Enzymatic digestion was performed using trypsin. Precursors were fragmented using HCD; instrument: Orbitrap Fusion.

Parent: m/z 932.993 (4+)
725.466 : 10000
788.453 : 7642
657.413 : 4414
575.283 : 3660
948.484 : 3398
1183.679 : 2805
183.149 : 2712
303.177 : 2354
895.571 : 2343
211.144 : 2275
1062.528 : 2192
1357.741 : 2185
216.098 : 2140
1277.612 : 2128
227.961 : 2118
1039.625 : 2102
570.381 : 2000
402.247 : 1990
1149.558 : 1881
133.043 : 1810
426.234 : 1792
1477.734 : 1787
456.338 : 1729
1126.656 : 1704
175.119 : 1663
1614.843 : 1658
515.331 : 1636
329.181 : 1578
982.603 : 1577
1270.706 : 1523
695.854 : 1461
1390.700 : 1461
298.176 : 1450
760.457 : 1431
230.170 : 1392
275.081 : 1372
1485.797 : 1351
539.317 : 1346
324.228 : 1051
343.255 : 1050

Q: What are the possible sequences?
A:
  [+229.1629]-LINSMC[+57.0215]NSQLSPLSQLVEQSSGSGSGLPLLVQR (secure)

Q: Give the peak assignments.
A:
ion	m/z
imm C(cam)	133.043
y1	175.119
PL-CO internal	183.149
PL internal	211.144
SQ internal	216.098
whole tag	230.170
C[+57.0215]N internal	275.081
LSP internal	298.176
y2	303.177
LPL internal	324.228
SQL internal	329.181
b1	343.255
y3	402.247
QLSP internal	426.234
b2	456.338
y4	515.331
PLSQL internal	539.317
b3	570.381
b4	657.413
y6	725.466
a5	760.457
b5	788.453
y8	895.571
b6	948.484
y9	982.603
y10	1039.625
b7	1062.528
y11	1126.656
b8	1149.558
y12	1183.679
y13	1270.706
b9	1277.612
y14	1357.741
b10	1390.700
b11	1477.734
y15	1485.797
y16	1614.843

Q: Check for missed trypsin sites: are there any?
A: No, none.